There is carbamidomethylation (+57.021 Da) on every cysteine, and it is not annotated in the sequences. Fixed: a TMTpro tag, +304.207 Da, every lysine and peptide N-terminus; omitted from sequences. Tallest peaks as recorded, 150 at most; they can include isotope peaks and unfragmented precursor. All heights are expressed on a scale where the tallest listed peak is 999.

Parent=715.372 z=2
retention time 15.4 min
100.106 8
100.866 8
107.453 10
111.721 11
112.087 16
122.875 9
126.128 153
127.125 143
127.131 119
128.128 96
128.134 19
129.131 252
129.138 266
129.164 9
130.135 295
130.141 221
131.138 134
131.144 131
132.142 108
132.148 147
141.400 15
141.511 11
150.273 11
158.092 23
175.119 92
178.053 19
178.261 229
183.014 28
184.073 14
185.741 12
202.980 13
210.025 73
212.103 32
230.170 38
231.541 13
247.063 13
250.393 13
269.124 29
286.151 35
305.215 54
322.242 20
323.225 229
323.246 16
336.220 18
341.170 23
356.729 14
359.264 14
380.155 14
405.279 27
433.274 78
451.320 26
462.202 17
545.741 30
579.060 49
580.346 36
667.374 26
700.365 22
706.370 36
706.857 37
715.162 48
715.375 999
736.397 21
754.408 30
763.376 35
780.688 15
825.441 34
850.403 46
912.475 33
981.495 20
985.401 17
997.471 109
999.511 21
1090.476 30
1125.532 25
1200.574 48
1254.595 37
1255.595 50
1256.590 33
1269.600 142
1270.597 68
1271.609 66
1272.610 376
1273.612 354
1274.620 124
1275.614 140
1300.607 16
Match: QFSSASSQQR
Conf.: 99%
Could also be: none close
Modifications: only the fixed ones
Formula: C53[13C]7H97N17[15N]2O21
Calculated mass: 1428.7282 Da
Matched intensity: 59%
Bond coverage: 8 of 9
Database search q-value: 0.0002
Protein's organism: Mus musculus
Precursor neutral mass: 1428.729 Da
Matched peaks: {"112.087": "Imm-R-NH3", "126.128": "tag reporter", "127.125": "tag reporter", "127.131": "tag reporter", "128.128": "tag reporter", "128.134": "tag reporter", "129.131": "tag reporter", "129.138": "tag reporter", "130.135": "tag reporter", "130.141": "tag reporter", "131.138": "tag reporter", "131.144": "tag reporter", "132.142": "tag reporter", "132.148": "tag reporter", "158.092": "y1-NH3+", "175.119": "y1+", "286.151": "y2-NH3+", "305.215": "cleaved tag", "405.279": "a1+", "433.274": "b1+", "580.346": "b2+", "667.374": "b3+", "706.370": "precursor-H2O++", "706.857": "precursor-NH3++", "715.375": "precursor++", "736.397": "b4-H2O+", "754.408": "b4+", "763.376": "y7+", "825.441": "b5+", "850.403": "y8+", "912.475": "b6+", "981.495": "b7-H2O+", "997.471": "y9+", "999.511": "b7+"}

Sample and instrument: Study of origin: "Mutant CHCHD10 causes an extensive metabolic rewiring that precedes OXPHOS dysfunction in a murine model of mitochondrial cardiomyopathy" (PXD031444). The sample was taken from Mus musculus. Proteolytic enzyme: trypsin. Spectra were recorded on Orbitrap Fusion Lumos using HCD fragmentation.